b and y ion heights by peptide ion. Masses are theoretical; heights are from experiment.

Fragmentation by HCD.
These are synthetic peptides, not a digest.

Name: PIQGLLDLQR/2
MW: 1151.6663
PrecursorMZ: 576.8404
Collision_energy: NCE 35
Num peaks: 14
175.119 466 y1
211.144 695 b2
303.178 83 y2
339.203 261 b3
396.224 115 b4
416.262 391 y3
471.772 41 y8²⁺
509.308 25 b5
531.289 289 y4
644.373 419 y5
757.457 152 y6
814.478 912 y7
942.537 999 y8
1055.621 189 y9

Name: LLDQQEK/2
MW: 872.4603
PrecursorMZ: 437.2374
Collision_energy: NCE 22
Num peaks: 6
147.113 999 y1
227.175 73 b2
276.155 638 y2
470.261 51 b4
598.320 373 b5
727.362 234 b6

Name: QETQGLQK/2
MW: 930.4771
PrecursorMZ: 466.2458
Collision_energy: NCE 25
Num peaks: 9
147.113 610 y1
258.108 175 b2
275.171 270 y2
337.695 457 y6²⁺
359.156 81 b3
445.277 999 y4
573.336 340 y5
674.383 779 y6
803.426 89 y7

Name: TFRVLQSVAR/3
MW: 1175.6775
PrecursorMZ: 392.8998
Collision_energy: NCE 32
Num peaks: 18
173.116 21 y3²⁺
175.119 559 y1
246.156 374 y2
249.123 27 b2
252.650 14 b4²⁺
309.192 13 b5²⁺
345.224 616 y3
405.224 372 b3
432.257 999 y4
464.788 379 y8²⁺
504.293 325 b4
538.322 640 y9²⁺
560.315 307 y5
617.377 334 b5
673.399 62 y6
745.436 63 b6
772.468 68 y7
832.468 39 b7

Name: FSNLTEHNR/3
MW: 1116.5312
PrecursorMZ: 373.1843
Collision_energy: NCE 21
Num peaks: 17
175.119 13 y1
213.614 24 y3²⁺
235.108 75 b2
278.135 8 y4²⁺
289.162 40 y2
328.659 68 y5²⁺
349.151 10 b3
385.201 135 y6²⁺
415.196 1 b7²⁺
426.221 88 y3
442.223 341 y7²⁺
462.235 5 b4
485.739 999 y8²⁺
555.263 94 y4
563.282 1 b5
656.311 209 y5
769.395 38 y6

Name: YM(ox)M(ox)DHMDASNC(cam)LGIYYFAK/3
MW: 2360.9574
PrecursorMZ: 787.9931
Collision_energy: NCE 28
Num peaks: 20
147.113 131 y1
218.150 50 y2
311.106 45 b2
365.218 143 y3
478.651 85 b7²⁺
514.170 31 b8²⁺
528.282 142 y4
557.686 30 b9²⁺
567.786 26 y9²⁺
614.707 118 b10²⁺
691.345 281 y5
694.722 198 b11²⁺
703.842 33 y12²⁺
804.429 139 y6
861.451 999 y7
974.535 270 y8
1027.332 90 b8
1114.364 86 b9
1134.565 132 y9
1228.407 84 b10

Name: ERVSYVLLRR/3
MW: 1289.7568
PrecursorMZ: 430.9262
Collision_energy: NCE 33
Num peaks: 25
166.114 17 y2²⁺
175.119 974 y1
222.656 95 y3²⁺
236.629 16 b4²⁺
279.198 189 y4²⁺
286.151 119 b2
318.161 16 b5²⁺
328.732 119 y5²⁺
331.220 94 y2
367.695 20 b6²⁺
385.219 38 b3
410.264 227 y6²⁺
424.237 9 b7²⁺
444.304 234 y3
453.780 921 y7²⁺
472.251 404 b4
503.314 999 y8²⁺
557.388 213 y4
558.830 217 b9²⁺
635.315 745 b5
656.457 34 y5
734.383 307 b6
847.467 90 b7
906.552 11 y7
960.551 34 b8

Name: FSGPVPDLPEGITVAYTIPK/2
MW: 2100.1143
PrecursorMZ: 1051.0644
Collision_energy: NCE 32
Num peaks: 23
147.113 117 y1
235.108 57 b2
244.166 936 y2
292.129 108 b3
357.250 89 y3
389.182 181 b4
458.297 82 y4
488.250 436 b5
621.361 162 y5
644.861 149 y12²⁺
692.398 212 y6
700.330 63 b7
701.403 88 y13²⁺
791.466 56 y7
807.443 261 y15²⁺
813.414 276 b8
892.514 217 y8
1062.619 190 y10
1191.662 63 y11
1209.615 58 b12
1288.715 999 y12
1401.799 112 y13
1613.879 980 y15

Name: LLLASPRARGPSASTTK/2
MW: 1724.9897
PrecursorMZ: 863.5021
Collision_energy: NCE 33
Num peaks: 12
147.113 306 y1
227.175 999 b2
248.160 212 y2
340.259 338 b3
411.297 168 b4
436.240 169 y4
614.841 235 y12²⁺
658.357 182 y13²⁺
691.362 295 y7
748.384 380 y8
790.449 771 b16²⁺
978.621 212 b9

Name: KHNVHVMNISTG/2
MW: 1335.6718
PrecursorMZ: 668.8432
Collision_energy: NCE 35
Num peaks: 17
177.087 314 y2
264.119 59 y3
266.161 113 b2
358.204 223 b6²⁺
380.204 51 b3
423.724 206 b7²⁺
479.272 119 b4
480.745 999 b8²⁺
537.287 244 b9²⁺
580.803 79 b10²⁺
616.331 211 b5
631.327 55 b11²⁺
715.400 189 b6
846.440 127 b7
858.414 89 y8
960.483 304 b8
1073.567 93 b9